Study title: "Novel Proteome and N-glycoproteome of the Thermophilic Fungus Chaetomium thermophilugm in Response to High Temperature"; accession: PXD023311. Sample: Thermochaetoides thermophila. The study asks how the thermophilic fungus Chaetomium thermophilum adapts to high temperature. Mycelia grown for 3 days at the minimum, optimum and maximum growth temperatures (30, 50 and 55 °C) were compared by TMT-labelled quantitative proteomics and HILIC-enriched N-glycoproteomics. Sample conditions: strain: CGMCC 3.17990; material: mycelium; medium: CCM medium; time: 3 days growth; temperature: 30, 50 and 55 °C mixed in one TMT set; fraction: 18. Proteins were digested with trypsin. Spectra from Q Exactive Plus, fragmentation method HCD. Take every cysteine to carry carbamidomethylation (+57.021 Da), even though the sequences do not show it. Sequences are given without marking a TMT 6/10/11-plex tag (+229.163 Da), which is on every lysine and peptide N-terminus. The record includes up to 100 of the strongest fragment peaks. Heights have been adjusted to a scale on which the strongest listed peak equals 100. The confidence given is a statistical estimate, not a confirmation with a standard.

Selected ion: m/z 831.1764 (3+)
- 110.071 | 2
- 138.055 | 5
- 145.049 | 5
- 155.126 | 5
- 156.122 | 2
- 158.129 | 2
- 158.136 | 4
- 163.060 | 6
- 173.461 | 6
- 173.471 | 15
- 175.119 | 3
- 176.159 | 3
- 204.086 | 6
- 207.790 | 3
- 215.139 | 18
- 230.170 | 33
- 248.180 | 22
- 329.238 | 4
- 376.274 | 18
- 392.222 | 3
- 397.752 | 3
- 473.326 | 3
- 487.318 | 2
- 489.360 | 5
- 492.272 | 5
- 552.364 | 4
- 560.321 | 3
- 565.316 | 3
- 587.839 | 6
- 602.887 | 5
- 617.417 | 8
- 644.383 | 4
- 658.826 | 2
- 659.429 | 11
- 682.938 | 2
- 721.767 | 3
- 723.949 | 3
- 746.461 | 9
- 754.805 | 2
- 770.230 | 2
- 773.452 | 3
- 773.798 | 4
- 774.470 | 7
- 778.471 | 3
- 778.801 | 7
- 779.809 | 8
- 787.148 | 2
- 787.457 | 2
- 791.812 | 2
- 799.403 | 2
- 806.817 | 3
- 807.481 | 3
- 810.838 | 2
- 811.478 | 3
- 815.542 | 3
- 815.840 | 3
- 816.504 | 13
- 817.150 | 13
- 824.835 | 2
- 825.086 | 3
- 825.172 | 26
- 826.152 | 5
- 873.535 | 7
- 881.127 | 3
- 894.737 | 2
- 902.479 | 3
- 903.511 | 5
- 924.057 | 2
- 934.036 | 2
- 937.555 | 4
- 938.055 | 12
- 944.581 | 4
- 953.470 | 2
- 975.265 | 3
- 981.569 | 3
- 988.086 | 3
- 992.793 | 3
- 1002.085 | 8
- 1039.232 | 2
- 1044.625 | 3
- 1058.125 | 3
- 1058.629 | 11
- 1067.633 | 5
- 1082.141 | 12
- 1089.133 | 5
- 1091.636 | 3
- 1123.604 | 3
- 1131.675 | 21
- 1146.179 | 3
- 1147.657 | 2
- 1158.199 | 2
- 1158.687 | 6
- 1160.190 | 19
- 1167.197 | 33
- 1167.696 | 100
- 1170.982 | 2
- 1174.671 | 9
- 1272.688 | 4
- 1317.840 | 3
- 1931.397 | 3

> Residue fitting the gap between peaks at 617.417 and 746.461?
They sit 129.044 apart, and that matches glutamate (E) (residue mass 129.043).

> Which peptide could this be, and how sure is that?
  VKEETELTKEQLK | very high

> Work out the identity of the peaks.
230.170 -> tag ion, 825.172 -> prec-H2O^3, 376.274 -> y1, 938.055 -> b10^2, 1082.141 -> y12^2, 659.429 -> y7^2, 1058.629 -> b12^2, 746.461 -> y4, 1174.671 -> b6, 617.417 -> y3, 1002.085 -> b11^2, 774.470 -> y9^2, 873.535 -> b9^2, 587.839 -> b6^2, 903.511 -> y11^2, 489.360 -> y2, 602.887 -> y6^2, 329.238 -> b1, 552.364 -> y5^2, 644.383 -> b7^2, 944.581 -> b4, 815.542 -> b3, 721.767 -> y12^3, 723.949 -> y8^2, 1317.840 -> y7